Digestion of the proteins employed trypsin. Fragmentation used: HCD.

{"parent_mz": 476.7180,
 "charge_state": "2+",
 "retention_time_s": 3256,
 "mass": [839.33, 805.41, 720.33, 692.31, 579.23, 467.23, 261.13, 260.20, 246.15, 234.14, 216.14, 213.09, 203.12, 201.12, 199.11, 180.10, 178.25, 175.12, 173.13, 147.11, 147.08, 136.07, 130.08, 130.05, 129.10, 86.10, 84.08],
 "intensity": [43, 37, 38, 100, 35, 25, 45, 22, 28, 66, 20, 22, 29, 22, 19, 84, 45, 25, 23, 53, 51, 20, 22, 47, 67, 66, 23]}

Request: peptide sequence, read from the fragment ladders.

For the precursor at m/z 476.7180 in charge state 2+, the neutral mass is 951.421 Da.

Beginning at water plus a proton (19.018), read the y ions from the C-terminus:
y1 147.11: +128.09 = K
y2 234.14: +87.03 = S
y ion 579.23: +345.09 = an open gap
y ion 692.31: +113.08 = L/I
y ion 839.33: +147.02 = M(+15.99)
From the last y ion to the whole peptide (MH+): 113.10 = L/I

What the steps support is LM[Oxidation]L(345.09 Da)SK; they leave the rest open. I and L are not distinguished.

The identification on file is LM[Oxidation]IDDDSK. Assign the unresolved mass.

The gap of 345.09 is DDD, calculated 345.081.
Whole peptide: calculated 951.422 Da, measured 951.421.

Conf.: very strong
Fragment annotation:
692.31 y6
129.10 y1-H2O
86.10 Imm-L/I
234.14 y2
147.11 y1
261.13 b2
839.33 y7
579.23 y5
84.08 Imm-K-NH3
130.08 y1-NH3
216.14 y2-H2O